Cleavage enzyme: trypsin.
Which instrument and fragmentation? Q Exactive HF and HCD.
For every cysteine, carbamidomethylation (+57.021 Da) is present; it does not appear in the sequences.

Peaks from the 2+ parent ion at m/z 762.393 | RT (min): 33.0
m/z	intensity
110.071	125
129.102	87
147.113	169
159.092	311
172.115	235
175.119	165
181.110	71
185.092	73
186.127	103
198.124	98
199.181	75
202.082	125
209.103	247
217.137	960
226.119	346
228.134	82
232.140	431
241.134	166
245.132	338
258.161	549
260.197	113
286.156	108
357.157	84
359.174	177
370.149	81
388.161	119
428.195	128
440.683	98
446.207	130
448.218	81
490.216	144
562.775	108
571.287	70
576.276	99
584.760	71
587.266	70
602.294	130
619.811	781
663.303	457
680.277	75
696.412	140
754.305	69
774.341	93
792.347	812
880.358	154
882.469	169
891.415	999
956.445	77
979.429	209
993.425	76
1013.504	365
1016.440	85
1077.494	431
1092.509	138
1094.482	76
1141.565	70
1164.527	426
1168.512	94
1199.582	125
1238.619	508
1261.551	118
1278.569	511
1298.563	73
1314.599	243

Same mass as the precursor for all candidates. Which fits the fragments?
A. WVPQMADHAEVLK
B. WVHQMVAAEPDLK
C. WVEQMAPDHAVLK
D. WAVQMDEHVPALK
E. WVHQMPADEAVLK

The answer is A, WVPQMADHAEVLK. Matched b and y ions per candidate: 9 for A, 5 for B, 6 for C, 2 for D and 6 for E.

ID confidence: 0.90
Assigned peaks: 619.81 -> y11 2+ | 258.16 -> a2 | 1238.62 -> y11 | 1013.50 -> y9 | 159.09 -> immonium W | 882.47 -> y8 | 147.11 -> y1 | 428.20 -> int. PQMA | 110.07 -> immonium H | 260.20 -> y2 | 286.16 -> b2 | 562.78 -> y10-NH3 2+ | 129.10 -> y1-H2O | 357.16 -> int. PQM | 1141.57 -> y10 | 571.29 -> y10 2+